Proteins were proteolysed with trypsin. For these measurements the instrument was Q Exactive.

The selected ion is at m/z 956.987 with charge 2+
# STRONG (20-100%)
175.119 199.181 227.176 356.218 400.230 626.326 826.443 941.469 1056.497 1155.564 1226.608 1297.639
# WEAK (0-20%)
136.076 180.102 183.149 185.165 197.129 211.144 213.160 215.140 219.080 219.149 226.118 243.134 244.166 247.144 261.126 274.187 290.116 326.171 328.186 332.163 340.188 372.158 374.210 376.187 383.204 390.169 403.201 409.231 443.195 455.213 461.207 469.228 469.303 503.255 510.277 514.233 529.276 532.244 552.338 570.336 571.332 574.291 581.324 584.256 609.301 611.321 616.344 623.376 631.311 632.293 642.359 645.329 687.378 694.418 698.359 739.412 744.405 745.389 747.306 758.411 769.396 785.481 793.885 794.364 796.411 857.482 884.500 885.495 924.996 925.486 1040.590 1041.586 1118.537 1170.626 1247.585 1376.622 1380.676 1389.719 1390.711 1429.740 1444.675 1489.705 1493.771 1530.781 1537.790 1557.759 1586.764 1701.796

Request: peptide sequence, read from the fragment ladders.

Precursor at m/z 956.987 and 2+, hence neutral mass 1911.959 Da.

y ladder (C-terminus first), start = water + proton (19.018):
y1 175.119: +156.101 = R
y3 400.230: +225.111 = a gap (could be P + Q, in either order)
y4 529.276: +129.046 = E
y5 626.326: +97.050 = P
y6 739.412: +113.086 = L/I
y7 826.443: +87.031 = S
y8 941.469: +115.026 = D
y9 1056.497: +115.028 = D
y10 1155.564: +99.067 = V
y11 1226.608: +71.044 = A
y12 1297.639: +71.031 = A
y13 1444.675: +147.036 = M(+15.99)
y14 1557.759: +113.084 = L/I
From the end of the y ladder to the whole peptide (MH+): 355.21 = a gap, left open

From the N-terminus, the b series, with one proton (1.007) as its origin:
b2 227.176: +226.169 = a gap consistent with L/I + L/I
b3 356.218: +129.042 = E
b4 469.303: +113.085 = L/I
b5 616.344: +147.041 = M(+15.99)
b6 687.378: +71.034 = A
b7 758.411: +71.033 = A
b8 857.482: +99.071 = V

Partial sequence: [226.169 Da]ELM[+15.9949]AAVDDSLPE[225.111 Da]R. L is written for L/I.

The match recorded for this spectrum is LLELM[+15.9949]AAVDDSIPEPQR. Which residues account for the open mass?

226.169 = LL (calculated 226.168)
225.111 = PQ (calculated 225.111)
Peptide mass: 1911.961 Da (calculated).

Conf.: high
Explained peaks:
m/z 175.119: y1
m/z 183.149: IP-CO internal
m/z 199.181: a2
m/z 211.144: IP internal
m/z 215.140: LE-CO internal
m/z 219.080: M[+15.9949]A internal
m/z 226.118: PQ internal
m/z 227.176: b2
m/z 243.134: LE internal
m/z 261.126: LM[+15.9949] internal
m/z 290.116: M[+15.9949]AA internal
m/z 332.163: LM[+15.9949]A internal
m/z 340.188: IPE internal
m/z 356.218: b3
m/z 372.158: ELM[+15.9949]-H2O internal
m/z 383.204: y3-NH3
m/z 390.169: ELM[+15.9949] internal
m/z 400.230: y3
m/z 403.201: LM[+15.9949]AA internal
m/z 461.207: ELM[+15.9949]A internal
m/z 469.303: b4
m/z 503.255: LELM[+15.9949] internal
m/z 529.276: y4
m/z 552.338: b5-CH4SO
m/z 609.301: y5-NH3
m/z 616.344: b5
m/z 623.376: b6-CH4SO
m/z 626.326: y5
m/z 687.378: b6
m/z 694.418: b7-CH4SO
m/z 739.412: y6
m/z 758.411: b7
m/z 826.443: y7
m/z 857.482: b8
m/z 924.996: prec-CH4SO²⁺
m/z 941.469: y8
m/z 1056.497: y9
m/z 1155.564: y10
m/z 1226.608: y11
m/z 1297.639: y12
m/z 1380.676: y13-CH4SO
m/z 1444.675: y13
m/z 1557.759: y14